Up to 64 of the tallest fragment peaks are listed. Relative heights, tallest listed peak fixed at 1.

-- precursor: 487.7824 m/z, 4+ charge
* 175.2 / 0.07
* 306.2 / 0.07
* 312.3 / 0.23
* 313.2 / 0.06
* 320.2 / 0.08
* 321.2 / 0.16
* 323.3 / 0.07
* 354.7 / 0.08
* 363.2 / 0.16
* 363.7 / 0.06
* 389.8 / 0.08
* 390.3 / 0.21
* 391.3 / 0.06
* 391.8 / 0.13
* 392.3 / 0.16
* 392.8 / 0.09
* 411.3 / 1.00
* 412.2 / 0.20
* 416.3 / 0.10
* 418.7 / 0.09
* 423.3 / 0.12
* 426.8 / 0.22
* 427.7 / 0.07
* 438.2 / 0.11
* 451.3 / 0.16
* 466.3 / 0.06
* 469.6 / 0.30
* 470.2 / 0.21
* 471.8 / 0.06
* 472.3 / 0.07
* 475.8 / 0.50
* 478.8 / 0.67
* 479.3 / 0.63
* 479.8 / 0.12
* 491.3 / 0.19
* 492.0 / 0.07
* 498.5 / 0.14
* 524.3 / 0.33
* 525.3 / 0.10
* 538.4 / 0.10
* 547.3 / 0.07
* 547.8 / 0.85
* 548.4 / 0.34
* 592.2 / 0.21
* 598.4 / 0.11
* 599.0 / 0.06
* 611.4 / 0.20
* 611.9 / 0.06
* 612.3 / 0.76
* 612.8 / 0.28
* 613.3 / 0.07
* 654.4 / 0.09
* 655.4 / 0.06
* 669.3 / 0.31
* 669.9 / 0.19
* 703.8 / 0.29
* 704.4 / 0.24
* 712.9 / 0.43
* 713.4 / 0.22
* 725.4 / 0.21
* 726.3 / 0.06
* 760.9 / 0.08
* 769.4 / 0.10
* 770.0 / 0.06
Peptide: (tmtpro)-K(tmtpro)DEIENSIVHR
Chance of being right: 99%
Theoretical neutral mass: 1947.1035 Da; Precursor error: -1.5 ppm; Share of listed intensity explained: 43%; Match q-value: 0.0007; Taxon: Homo sapiens; Measured neutral mass: 1947.100 Da; Order not shown by the fragments: K1-D2
Peak labels: 175.2 [y1], 306.2 [y5 2+], 312.3 [y2], 363.2 [y6 2+], 411.3 [y3], 412.2 [y3 M+1], 426.8 [b2 2+], 491.3 [b3 2+], 524.3 [y4], 525.3 [y4 M+1], 547.8 [b4 2+], 611.4 [y5], 612.3 [b5 2+], 669.3 [b6 2+], 712.9 [b7 2+], 725.4 [y6], 726.3 [y6 M+1], 769.4 [b8 2+]

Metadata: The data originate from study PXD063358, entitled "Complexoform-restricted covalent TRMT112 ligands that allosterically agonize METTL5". The sample under study is from Homo sapiens. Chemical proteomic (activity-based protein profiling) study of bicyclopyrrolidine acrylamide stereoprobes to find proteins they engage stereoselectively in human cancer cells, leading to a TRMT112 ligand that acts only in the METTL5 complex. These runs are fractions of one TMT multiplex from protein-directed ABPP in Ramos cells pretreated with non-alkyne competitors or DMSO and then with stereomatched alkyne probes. Recorded for this sample: strain: Ramos; material: cells; extract: streptavidin enrichment of probe-labelled proteins (protein-directed ABPP); method: TMT multiplex, MS3, Orbitrap; multiplexed conditions: DMSO or competitors FWG-1A, FWG-1B, FWG-2A, FWG-2B (50 µM, 3 h) followed by alkyne probes FWG-3A, FWG-3B, FWG-4A, FWG-4B (10 µM, 1 h); fraction: 06. The digesting enzyme was trypsin. Fragment ions were generated by CID. MS2 resolution: low (0.5 m/z tolerance).